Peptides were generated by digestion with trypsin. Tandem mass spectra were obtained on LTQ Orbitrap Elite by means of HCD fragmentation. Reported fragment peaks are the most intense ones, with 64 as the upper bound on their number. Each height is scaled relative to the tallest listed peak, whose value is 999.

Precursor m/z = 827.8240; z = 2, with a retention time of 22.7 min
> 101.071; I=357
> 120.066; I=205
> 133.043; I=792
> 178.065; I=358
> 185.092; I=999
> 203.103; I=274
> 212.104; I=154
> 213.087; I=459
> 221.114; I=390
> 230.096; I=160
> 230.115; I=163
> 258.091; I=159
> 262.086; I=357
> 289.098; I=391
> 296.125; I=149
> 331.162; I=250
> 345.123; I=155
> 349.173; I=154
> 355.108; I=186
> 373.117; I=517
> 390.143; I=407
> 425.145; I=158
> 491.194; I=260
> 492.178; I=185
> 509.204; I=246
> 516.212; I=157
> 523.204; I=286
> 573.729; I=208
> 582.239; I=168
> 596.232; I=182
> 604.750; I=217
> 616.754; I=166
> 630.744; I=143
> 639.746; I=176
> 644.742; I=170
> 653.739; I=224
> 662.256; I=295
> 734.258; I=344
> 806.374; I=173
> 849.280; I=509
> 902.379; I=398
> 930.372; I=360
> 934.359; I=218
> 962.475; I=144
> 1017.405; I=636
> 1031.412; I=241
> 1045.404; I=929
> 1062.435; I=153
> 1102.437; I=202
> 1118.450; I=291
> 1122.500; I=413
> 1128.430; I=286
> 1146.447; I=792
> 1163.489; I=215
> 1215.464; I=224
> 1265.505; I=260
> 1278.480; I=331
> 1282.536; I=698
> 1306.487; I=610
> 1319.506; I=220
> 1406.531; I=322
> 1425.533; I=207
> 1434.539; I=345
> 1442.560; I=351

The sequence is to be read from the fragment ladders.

With a charge of 2+, the precursor at m/z 827.8240 amounts to 1653.633 Da as a neutral molecule.

We read the y series from the C-terminus, starting from water plus a proton (19.018):
y1 120.066: +101.048 = T
y2 221.114: +101.048 = T
y3 349.173: +128.059 = Q
y4 509.204: +160.031 = C(+57.02)
y ion 806.374: +297.170 = a gap, left open
y ion 962.475: +156.101 = R
y ion 1122.500: +160.025 = C(+57.02)
y ion 1282.536: +160.036 = C(+57.02)
y ion 1442.560: +160.024 = C(+57.02)
Subtracting the last y ion from MH+: 212.08 = a gap (could be D + P, in either order)

b series (read from the N-terminus; start 1.007, a proton):
b2 213.087: +212.080 = a gap (could be D + P, in either order)
b3 373.117: +160.030 = C(+57.02)
b ion 849.280: +476.163 = a gap, left open
b ion 1045.404: +196.124 = a gap (could be P + V, in either order)
b ion 1146.447: +101.043 = T
b ion 1306.487: +160.040 = C(+57.02)
b ion 1434.539: +128.052 = Q
Gap from the last b ion to MH+ - H2O: 202.09 = a gap (could be A + M, or T + T, in either order)

Partial sequence: [gap 212.080]C(cam)C(cam)C(cam)R[gap 196.124]TC(cam)QTT.

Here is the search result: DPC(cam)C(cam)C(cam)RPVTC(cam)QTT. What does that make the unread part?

212.080: DP, 212.080 by calculation
196.124: PV, 196.121 by calculation
The peptide's calculated mass is 1653.637 Da.

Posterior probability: 99%
Matched peaks:
mz,ion
120.066,y1
221.114,y2
349.173,y3
509.204,y4
806.374,y7
962.475,y8
1122.500,y9
1282.536,y10
1442.560,y11
213.087,b2
373.117,b3
849.280,b6
425.145,b6++
1045.404,b8
523.204,b8++
1146.447,b9
573.729,b9++
1306.487,b10
653.739,b10++
1434.539,b11
203.103,y2-H2O
331.162,y3-H2O
491.194,y4-H2O
492.178,y4-NH3
1265.505,y10-NH3
1425.533,y11-NH3
355.108,b3-H2O
1128.430,b9-H2O
644.742,b10-H2O++
185.092,a2
345.123,a3
1017.405,a8
1118.450,a9
1278.480,a10
212.104,internal QT-H2O
230.096,internal PC(cam)-CO
230.115,internal QT
258.091,internal PC(cam)
262.086,internal TC(cam)
289.098,internal C(cam)Q
390.143,internal TC(cam)Q
734.258,internal PC(cam)C(cam)C(cam)R
101.071,imm(Q)
133.043,imm(C(cam))